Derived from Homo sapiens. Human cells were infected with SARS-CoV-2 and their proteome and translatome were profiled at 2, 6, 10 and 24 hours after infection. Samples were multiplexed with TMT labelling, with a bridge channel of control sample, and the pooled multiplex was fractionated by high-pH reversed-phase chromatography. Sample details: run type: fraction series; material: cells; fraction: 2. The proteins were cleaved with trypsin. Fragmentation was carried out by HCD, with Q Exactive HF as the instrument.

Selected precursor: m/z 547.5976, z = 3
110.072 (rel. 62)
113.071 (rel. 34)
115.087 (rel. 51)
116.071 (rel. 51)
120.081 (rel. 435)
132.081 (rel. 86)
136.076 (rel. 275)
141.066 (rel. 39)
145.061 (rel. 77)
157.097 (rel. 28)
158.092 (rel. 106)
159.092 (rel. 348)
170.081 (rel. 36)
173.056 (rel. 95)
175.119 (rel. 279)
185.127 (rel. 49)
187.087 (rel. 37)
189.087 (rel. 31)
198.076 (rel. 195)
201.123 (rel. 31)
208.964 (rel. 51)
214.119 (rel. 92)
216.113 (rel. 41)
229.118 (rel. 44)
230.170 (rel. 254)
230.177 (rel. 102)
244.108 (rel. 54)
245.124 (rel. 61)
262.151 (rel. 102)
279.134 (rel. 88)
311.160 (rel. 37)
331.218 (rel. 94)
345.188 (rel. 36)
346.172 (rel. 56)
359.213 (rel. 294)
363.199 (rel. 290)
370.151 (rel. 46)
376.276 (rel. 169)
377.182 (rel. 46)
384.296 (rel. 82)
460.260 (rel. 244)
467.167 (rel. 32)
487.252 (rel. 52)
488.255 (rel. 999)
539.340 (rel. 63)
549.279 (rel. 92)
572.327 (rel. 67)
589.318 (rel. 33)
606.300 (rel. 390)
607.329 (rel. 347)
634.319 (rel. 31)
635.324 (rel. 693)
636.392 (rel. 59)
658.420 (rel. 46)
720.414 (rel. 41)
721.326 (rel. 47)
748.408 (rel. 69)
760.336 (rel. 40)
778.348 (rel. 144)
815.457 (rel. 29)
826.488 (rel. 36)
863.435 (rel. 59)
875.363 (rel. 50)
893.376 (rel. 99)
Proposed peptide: (+229.16)-EQ(+0.98)FLDGDGWTSR
How sure: 0.99
Also possible: none found
Formula: C69[13C]4H106N17[15N]O25; Calculated monoisotopic mass: 1639.7681 Da; Explained intensity: 74%; Bonds covered: 11 of 11; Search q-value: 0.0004; Protein match: Calreticulin (CALR, P27797); Location: 25-36
Matched peaks: {"120.081": "imm(F)", "145.061": "int DG-CO", "158.092": "y1-NH3+", "159.092": "imm(W)", "173.056": "int DG", "175.119": "y1+", "189.087": "int TS", "201.123": "int LD-CO", "216.113": "int GW-CO", "229.118": "int LD", "230.170": "tag ion", "244.108": "int GW", "245.124": "y2-NH3+", "262.151": "y2+", "331.218": "a1+", "345.188": "y3-H2O+", "346.172": "y3-NH3+", "359.213": "b1+", "363.199": "y3+", "460.260": "a2+", "488.255": "b2+", "549.279": "y4+", "606.300": "y5+", "607.329": "a3+", "635.324": "b3+", "720.414": "a4+", "721.326": "y6+", "748.408": "b4+", "760.336": "y7-H2O+", "778.348": "y7+", "863.435": "b5+", "875.363": "y8-H2O+", "893.376": "y8+"}